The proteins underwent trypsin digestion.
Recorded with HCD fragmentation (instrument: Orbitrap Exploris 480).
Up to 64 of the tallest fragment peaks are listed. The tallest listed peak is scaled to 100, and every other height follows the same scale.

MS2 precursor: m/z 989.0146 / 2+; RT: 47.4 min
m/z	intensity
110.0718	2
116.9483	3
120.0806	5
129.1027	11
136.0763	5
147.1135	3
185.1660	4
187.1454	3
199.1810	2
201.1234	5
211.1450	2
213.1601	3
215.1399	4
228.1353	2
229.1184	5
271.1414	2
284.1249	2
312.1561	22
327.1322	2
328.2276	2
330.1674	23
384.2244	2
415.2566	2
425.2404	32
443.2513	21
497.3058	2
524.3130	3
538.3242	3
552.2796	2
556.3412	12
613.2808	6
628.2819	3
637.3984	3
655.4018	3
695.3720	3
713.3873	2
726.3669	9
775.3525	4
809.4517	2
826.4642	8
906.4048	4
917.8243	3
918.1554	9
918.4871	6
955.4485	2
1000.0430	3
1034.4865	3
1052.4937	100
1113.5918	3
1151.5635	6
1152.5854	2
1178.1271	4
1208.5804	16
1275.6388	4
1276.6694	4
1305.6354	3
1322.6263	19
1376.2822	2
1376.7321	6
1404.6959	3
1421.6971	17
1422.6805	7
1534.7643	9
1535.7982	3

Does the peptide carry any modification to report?
Nope.

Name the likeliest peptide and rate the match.
DLTIIVNGVPGGDLGMFMK 99%

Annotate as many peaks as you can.
120.0806 imm. F | 129.1027 y1-H2O+ | 147.1135 y1+ | 185.1660 internal-IV-CO | 187.1454 internal-LT-CO | 201.1234 a2+ | 213.1601 internal-IV | 215.1399 internal-LT | 229.1184 b2+ | 271.1414 internal-VNG | 312.1561 b3-H2O+ | 327.1322 internal-PGGD | 330.1674 b3+ | 384.2244 internal-IVNG | 415.2566 a4+ | 425.2404 b4-H2O+ | 443.2513 b4+ | 538.3242 b5-H2O+ | 556.3412 b5+ | 613.2808 y5+ | 637.3984 b6-H2O+ | 655.4018 b6+ | 726.3669 y6+ | 809.4517 b8-NH3+ | 826.4642 b8+ | 955.4485 y9+ | 1034.4865 y10-H2O+ | 1052.4937 y10+ | 1151.5635 y11+ | 1208.5804 y12+ | 1322.6263 y13+ | 1421.6971 y14+ | 1534.7643 y15+ | 1535.7982 b16-NH3+

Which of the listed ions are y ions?
y1, y5, y6, y9, y10, y11, y12, y13, y14 and y15.

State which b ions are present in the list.
b2, b3, b4, b5, b6 and b8.

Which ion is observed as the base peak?
The peak at m/z 1052.4937 belongs to y10+, i.e. the last 10 residues (PGGDLGMFMK), charge 1+.

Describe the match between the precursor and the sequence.
m/z (calc) = 989.0128; error = +1.8 ppm.